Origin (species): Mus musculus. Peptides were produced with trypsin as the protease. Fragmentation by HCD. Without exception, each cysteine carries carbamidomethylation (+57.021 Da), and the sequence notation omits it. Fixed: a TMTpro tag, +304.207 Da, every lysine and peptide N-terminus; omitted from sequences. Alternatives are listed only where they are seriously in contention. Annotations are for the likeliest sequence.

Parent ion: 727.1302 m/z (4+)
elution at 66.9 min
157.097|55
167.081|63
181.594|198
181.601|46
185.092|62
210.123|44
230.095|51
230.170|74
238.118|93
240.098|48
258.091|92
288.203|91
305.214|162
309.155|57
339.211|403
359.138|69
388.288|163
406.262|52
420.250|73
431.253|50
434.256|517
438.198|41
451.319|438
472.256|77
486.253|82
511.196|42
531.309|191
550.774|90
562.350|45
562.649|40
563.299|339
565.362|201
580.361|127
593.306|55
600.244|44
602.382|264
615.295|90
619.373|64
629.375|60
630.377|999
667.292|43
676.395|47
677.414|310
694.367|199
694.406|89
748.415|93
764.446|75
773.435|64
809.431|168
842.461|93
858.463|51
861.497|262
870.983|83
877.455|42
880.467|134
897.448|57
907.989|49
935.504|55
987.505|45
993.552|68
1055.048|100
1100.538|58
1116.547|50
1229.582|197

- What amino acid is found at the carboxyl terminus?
  Lysine, written K.

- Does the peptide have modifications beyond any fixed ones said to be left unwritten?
  Yes, it has phosphorylation on S5.

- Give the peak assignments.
  630.38 b3; 434.26 b1; 451.32 y1; 602.38 a3; 565.36 y2; 531.31 b2; 809.43 y4; 305.21 whole tag; 880.47 y5; 748.42 EGKE internal; 694.41 y3; 870.98 y10^2; 993.55 y6; 619.37 EGK internal; 935.50 y11^2; 406.26 a1; 907.99 b12-H3PO4^2; 676.40 y3-H2O; 562.35 KE internal

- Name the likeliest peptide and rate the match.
  EPVPS[+79.9663]AAEGKEELADENK [confident]

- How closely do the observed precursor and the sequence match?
  From the calculated m/z, 727.1308, an error of -0.8 ppm follows.

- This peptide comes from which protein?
  Caveolae-associated protein 2 (Cavin2, Q63918), residues 174 to 191.

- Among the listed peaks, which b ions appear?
  b1, b2 and b3.